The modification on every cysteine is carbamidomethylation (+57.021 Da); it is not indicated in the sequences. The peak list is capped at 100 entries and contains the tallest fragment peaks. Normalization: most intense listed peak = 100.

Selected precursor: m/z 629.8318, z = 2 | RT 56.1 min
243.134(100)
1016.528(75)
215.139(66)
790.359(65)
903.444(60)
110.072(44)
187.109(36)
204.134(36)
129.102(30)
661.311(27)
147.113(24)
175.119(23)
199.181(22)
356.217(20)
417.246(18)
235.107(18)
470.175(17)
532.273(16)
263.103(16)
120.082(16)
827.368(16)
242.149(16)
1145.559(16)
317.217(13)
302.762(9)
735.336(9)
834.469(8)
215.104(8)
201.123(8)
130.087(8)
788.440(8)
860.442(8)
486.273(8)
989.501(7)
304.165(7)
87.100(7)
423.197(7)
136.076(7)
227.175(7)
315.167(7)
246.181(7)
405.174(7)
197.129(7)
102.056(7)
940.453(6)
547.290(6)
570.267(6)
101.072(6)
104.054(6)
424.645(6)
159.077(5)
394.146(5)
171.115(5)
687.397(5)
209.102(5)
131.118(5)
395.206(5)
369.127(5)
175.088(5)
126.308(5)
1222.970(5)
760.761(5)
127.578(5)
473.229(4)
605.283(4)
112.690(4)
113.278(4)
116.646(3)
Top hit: IQ(deam)LLEEDLER
ID confidence: very strong
Next best: none in contention
Elemental formula: C54H91N13O21; Calculated mass: 1257.6452 Da; Precursor error: +3.0 ppm; Intensity explained: 50%; Order taken from the database: none
Marked peaks: 175.12 is y1 +R, 304.17 is y2 +E, 417.25 is y3 +L, 532.27 is y4 +D, 661.31 is y5 +E, 790.36 is y6 +E, 903.44 is y7 +L, 1016.53 is y8 +L, 1145.56 is y9 +Q(deam), 243.13 is b2 +IQ(deam), 356.22 is b3 +L, 215.14 is a2, 199.18 is int LL-CO, 227.18 is int LL, 102.06 is immonium E

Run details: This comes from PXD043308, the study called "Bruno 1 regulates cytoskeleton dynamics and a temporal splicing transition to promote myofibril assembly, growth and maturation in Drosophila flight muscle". This sample is of Drosophila melanogaster origin. Experimental condition: material: flight muscle. Protease for the digest: trypsin. For these measurements the instrument was Q Exactive HF and fragmentation was done by HCD.